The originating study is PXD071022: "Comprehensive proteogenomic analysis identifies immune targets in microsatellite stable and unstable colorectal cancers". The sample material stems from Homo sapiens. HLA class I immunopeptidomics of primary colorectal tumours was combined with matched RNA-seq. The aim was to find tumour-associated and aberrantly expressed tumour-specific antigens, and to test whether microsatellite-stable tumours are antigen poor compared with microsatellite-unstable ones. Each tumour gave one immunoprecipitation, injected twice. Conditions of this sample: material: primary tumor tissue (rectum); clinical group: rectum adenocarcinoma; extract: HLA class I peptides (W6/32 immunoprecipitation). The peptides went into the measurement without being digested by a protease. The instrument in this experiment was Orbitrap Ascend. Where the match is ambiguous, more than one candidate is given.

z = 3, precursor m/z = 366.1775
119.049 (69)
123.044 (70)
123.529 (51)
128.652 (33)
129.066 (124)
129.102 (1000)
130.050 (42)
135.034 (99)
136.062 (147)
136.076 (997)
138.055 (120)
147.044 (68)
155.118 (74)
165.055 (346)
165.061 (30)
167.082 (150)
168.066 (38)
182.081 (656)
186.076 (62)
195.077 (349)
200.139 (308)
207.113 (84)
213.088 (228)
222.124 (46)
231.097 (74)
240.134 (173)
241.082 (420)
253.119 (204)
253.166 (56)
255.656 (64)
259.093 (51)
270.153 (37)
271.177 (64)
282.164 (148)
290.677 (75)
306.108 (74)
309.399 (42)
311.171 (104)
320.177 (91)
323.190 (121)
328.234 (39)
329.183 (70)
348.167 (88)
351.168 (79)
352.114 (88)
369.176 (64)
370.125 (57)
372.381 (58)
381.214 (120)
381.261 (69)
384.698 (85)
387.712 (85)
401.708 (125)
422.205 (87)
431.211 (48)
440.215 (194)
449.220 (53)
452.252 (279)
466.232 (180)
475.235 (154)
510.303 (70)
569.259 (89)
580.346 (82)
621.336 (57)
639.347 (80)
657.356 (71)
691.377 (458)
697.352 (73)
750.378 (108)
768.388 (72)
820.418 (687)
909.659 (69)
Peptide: EEEEKAKAY
Assignment confidence: very strong
Theoretical neutral mass: 1095.5084 Da; Precursor error: +2.0 ppm; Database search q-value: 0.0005; Protein match: Zinc finger matrin-type protein 2 (ZMAT2, Q96NC0)
What each peak is: 136.076 immonium Y, 182.081 y1, 200.139 internal KA, 231.097 a2, 241.082 b2-H2O, 253.119 y2, 259.093 b2, 271.177 internal AKA, 282.164 y5-NH3²⁺, 290.677 y5²⁺, 311.171 internal EKA-H2O, 328.234 internal KAK, 329.183 internal EKA, 370.125 b3-H2O, 381.214 y3, 449.220 b8-H2O²⁺, 452.252 y4, 475.235 y8-H2O²⁺, 580.346 y5, 691.377 y6-H2O, 820.418 y7-H2O